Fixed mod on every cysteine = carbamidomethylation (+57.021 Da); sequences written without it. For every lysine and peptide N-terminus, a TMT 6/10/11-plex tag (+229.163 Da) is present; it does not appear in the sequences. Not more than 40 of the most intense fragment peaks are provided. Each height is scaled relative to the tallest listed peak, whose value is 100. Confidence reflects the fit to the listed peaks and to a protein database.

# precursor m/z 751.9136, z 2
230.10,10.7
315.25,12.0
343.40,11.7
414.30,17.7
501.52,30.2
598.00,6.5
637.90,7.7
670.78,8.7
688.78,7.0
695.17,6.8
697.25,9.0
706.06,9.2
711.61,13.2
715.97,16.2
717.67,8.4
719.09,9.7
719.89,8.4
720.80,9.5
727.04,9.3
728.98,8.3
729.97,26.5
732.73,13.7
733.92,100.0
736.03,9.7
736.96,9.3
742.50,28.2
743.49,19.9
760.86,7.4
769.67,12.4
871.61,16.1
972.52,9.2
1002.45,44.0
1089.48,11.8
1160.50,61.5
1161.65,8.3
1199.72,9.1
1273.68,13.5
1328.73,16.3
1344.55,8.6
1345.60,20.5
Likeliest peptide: IASPLCTLNER, probability 0.99
Modifications: only the fixed ones; Formula: C61[13C]4H112N17[15N]O20S; Error: +0.1 ppm; Backbone bonds with an ion: 8 of 10; From protein: Cytochrome B pre-mRNA-processing protein 2 (CBP2, P03874); Protein positions: 236-246; Protein's organism: Saccharomyces cerevisiae; Observed mass: 1501.813 Da; Residues whose order the peaks leave open: P4-L5, L8-N9
Peaks accounted for: a1+ (315.25); b1+ (343.40); b2+ (414.30); b3+ (501.52); b5+ (711.61); b6+ (871.61); b7+ (972.52); y8+ (1002.45); y9+ (1089.48); y10+ (1160.50); y10+ isotope (1161.65); b9+ (1199.72); b10+ (1328.73)

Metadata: The biological source of the sample is Saccharomyces cerevisiae. Expect fragment mass errors of up to 0.5 m/z.